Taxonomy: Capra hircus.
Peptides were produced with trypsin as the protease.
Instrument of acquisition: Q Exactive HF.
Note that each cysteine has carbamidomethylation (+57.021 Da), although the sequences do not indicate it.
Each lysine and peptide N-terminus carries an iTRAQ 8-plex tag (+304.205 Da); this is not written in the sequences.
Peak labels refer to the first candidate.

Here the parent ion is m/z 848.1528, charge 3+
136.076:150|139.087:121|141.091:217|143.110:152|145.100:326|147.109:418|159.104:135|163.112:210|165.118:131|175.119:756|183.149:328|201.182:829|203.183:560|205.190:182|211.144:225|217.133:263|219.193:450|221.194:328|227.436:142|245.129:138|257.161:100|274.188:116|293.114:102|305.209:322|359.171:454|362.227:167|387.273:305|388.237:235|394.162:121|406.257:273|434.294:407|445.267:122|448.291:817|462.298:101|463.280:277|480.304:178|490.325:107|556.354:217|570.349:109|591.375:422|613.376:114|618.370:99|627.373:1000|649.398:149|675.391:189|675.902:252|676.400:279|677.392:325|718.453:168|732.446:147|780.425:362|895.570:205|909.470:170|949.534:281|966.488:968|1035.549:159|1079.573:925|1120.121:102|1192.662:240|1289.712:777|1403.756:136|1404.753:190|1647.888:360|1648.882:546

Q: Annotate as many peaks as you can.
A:
| m/z | ion |
|---|---|
| 136.076 | imm Y |
| 175.119 | y_1 |
| 183.149 | int PL-CO |
| 211.144 | int PL |
| 217.133 | int PF-CO |
| 245.129 | int PF |
| 257.161 | y_2-NH3 |
| 274.188 | y_2 |
| 293.114 | int YE |
| 359.171 | int PFN |
| 387.273 | y_3 |
| 394.162 | int ETY |
| 406.257 | b_1 |
| 445.267 | b_2-H2O |
| 448.291 | b_3(2+) |
| 463.280 | b_2 |
| 570.349 | b_5(2+) |
| 618.370 | b_6-H2O(2+) |
| 627.373 | b_6(2+) |
| 675.902 | b_7(2+) |
| 676.400 | b_7(2+) 13C |
| 732.446 | b_8(2+) |
| 780.425 | y_6 |
| 895.570 | b_3 |
| 909.470 | y_7 |
| 966.488 | y_8 |
| 1079.573 | y_9 |
| 1192.662 | y_10 |
| 1289.712 | y_11 |
| 1403.756 | y_12 |
| 1404.753 | y_12 13C |
| 1647.888 | y_14 |
| 1648.882 | y_14 13C |

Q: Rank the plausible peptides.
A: TGKPFNPLLGETYELVR
ID confidence: firm

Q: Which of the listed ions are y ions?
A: y1, y2, y3, y6, y7, y8, y9, y10, y11, y12 and y14.